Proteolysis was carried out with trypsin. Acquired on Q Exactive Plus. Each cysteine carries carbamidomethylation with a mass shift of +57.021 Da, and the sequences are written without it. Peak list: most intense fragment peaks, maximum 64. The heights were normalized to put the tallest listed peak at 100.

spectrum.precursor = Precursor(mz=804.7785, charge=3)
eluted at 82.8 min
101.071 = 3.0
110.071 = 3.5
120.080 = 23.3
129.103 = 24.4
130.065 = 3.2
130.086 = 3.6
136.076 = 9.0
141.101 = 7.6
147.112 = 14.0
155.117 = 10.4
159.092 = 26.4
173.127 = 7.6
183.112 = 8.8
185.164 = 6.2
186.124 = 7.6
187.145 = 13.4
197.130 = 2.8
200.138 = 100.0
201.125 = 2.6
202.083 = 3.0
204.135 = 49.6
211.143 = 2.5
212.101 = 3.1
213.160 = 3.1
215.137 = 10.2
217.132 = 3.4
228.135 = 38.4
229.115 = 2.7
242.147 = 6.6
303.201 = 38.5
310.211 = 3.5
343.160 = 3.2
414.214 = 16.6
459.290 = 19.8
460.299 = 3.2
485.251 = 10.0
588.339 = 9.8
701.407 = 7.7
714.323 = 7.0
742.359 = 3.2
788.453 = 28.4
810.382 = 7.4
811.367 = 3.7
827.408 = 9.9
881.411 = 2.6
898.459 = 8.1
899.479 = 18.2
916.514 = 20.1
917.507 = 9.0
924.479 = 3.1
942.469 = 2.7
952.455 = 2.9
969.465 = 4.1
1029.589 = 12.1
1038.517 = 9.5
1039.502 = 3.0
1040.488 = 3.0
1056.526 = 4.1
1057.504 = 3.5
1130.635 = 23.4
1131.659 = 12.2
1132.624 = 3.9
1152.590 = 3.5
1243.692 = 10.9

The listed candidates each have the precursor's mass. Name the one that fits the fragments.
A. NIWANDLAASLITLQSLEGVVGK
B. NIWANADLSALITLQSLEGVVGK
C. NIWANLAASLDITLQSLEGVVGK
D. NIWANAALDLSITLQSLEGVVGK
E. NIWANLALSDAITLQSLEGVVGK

The peptide is NIWANDLAASLITLQSLEGVVGK (A).

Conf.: confident
Identified fragments:
200.138 a2
204.135 y2
303.201 y3
228.135 b2
788.453 y8
159.092 immonium W
129.103 y1-H2O
1130.635 y11
916.514 y9
459.290 y5
899.479 y9-NH3
414.214 b3
147.112 y1
1029.589 y10
485.251 b4
827.408 b7
588.339 y6
1038.517 b10-H2O
183.112 SL-H2O internal
898.459 b8
701.407 y7
173.127 SL-CO internal
186.124 y2-H2O
810.382 b7-NH3
714.323 b6
969.465 b9
1056.526 b10
130.086 y1-NH3
1152.590 b11-NH3
343.160 NDL internal
1039.502 b10-NH3
101.071 immonium Q
952.455 b9-NH3
201.125 SL internal
881.411 b8-NH3